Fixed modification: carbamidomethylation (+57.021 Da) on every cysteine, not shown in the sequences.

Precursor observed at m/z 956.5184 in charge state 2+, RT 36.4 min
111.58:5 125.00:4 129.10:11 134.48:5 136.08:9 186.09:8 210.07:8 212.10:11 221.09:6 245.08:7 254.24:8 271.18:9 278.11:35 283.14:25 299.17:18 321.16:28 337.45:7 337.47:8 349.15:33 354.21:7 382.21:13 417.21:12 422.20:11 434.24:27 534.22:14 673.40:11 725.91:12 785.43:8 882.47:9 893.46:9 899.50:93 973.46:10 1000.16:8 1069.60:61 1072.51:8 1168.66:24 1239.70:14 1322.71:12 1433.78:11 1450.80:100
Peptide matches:
#1 YGGALPNAVGIPEEQLRK	0.99
Mods: none
Precursor error: +0.4 ppm
Intensity explained: 74%
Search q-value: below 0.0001
Source protein: Fructose-1,6-bisphosphate aldolase, class II (fba, A0A2A6ECV4)
Protein positions: 251-268
Organism: Prevotella intermedia
Neutral mass: 1911.022 Da
Order taken from the database: Y1-G2, P6-N7, G10-I11, P12-E13, E14-K18
Peak identities:
111.58 5 ?
125.00 4 ?
129.10 11 y(1)-H2O
134.48 5 ?
136.08 9 immonium Y
186.09 8 int NA
210.07 8 ?
212.10 11 int PN
221.09 6 b(2)
245.08 7 ?
254.24 8 ?
271.18 9 ?
278.11 35 b(3)
283.14 25 int PNA
299.17 18 int GGAL
321.16 28 a(4)
337.45 7 ?
337.47 8 ?
349.15 33 b(4)
354.21 7 ?
382.21 13 int PNAV
417.21 12 ?
422.20 11 ?
434.24 27 ?
534.22 14 ?
673.40 11 y(5)
725.91 12 y(13)++
785.43 8 ?
882.47 9 y(7)-NH3
893.46 9 ?
899.50 93 y(7)
973.46 10 ?
1000.16 8 ?
1069.60 61 y(9)
1072.51 8 ?
1168.66 24 y(10)
1239.70 14 y(11)
1322.71 12 ?
1433.78 11 y(13)-NH3
1450.80 100 y(13)

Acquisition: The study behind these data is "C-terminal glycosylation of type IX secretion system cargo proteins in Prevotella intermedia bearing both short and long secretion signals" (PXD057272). The sample was prepared from Prevotella intermedia ATCC 25611 = DSM 20706. The sample: strain: ATCC 25611; medium: brain-heart infusion and tryptic soy broth with hemin, vitamin K and cysteine; time: 24 h growth. The protease used was trypsin. For these measurements the instrument was Orbitrap Fusion Lumos.